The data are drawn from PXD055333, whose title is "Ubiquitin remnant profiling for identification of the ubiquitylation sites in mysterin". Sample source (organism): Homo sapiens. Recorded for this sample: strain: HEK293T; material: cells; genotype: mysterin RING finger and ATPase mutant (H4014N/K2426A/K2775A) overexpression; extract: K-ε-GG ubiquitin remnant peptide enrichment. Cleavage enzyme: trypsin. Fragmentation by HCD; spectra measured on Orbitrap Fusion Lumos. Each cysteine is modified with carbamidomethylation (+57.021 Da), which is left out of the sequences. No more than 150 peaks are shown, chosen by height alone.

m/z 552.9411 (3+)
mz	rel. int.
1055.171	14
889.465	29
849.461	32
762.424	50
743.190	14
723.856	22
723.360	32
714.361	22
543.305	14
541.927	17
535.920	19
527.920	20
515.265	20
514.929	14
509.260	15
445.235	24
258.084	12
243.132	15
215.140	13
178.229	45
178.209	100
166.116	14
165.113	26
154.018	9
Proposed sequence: NPSDSAVHSPFTK(gg)R - 0.90
Modifications: a diglycine remnant of ubiquitin on K13 | Theoretical neutral mass: 1655.8016 Da | Matched intensity: 35% | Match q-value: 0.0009 | Neutral mass: 1655.801 Da
Assigned peaks: 514.93 [y13+++] | 515.27 [y13+++ M+1] | 543.31 [y8++] | 714.36 [y12-H2O++] | 723.36 [y12++] | 723.86 [y12++ M+1] | 762.42 [y5] | 849.46 [y6]